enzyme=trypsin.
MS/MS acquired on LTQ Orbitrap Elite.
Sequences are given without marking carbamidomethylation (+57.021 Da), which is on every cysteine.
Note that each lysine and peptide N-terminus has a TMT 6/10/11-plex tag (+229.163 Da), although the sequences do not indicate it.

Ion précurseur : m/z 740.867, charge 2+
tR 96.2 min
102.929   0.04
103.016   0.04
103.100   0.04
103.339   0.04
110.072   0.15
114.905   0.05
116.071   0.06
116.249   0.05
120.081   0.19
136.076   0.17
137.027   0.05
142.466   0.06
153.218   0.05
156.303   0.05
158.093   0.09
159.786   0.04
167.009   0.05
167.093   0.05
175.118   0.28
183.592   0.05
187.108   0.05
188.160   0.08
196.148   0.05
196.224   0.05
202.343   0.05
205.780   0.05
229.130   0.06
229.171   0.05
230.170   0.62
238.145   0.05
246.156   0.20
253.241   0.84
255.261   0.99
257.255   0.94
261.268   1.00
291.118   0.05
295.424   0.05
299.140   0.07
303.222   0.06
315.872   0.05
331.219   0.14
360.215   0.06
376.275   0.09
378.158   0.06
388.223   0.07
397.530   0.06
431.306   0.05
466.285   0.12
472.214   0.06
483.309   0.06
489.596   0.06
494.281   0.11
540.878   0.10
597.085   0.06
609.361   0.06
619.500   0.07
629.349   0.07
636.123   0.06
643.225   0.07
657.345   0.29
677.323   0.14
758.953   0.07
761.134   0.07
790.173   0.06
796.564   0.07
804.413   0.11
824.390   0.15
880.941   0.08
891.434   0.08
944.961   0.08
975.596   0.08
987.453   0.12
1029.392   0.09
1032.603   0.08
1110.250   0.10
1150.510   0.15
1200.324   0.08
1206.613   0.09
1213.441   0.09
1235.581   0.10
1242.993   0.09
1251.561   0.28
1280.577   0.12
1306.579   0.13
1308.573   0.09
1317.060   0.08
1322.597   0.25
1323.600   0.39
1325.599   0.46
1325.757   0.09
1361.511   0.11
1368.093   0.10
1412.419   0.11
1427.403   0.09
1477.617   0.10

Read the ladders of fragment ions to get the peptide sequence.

Neutral precursor mass: 1479.719 Da, from m/z 740.867 at charge 2+.

y ions read from the C-terminal end; the starting point is water plus a proton (19.018):
y1 175.118: +156.100 = R
y2 246.156: +71.038 = A
y(n) 677.323: +431.167 = an unread stretch
y(n) 824.390: +147.067 = F
y(n) 987.453: +163.063 = Y
y(n) 1150.510: +163.057 = Y
Whole peptide (MH+) minus the last y ion: 330.22 = T with the terminal +229.16

b ions in order from the N-terminus, measured from a proton (1.007):
b1 331.219: +330.212 = T with the terminal +229.16
b2 494.281: +163.062 = Y
b3 657.345: +163.064 = Y
b4 804.413: +147.068 = F
b(n) 1235.581: +431.168 = an unread stretch
Spacing between the final b ion and MH+ minus water: 227.14 = possibly A + R, or L/I + N, or Q + V (order not shown)

That gives TYYF[431.168 Da]AR; these steps do not settle the rest.

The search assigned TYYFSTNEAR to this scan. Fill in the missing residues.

STNE weighs 431.165, for the gap of 431.168.
Whole peptide: calculated 1479.720 Da, measured 1479.719.

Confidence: 0.99
Identified fragments:
120.08 immonium F
136.08 immonium Y
158.09 y1-NH3
175.12 y1
229.13 y2-NH3
230.17 intact tag
246.16 y2
303.22 a1
331.22 b1
466.29 a2
472.21 y4-NH3
494.28 b2
629.35 a3
657.35 b3
677.32 y6
804.41 b4
824.39 y7
987.45 y8
1150.51 y9
1235.58 b8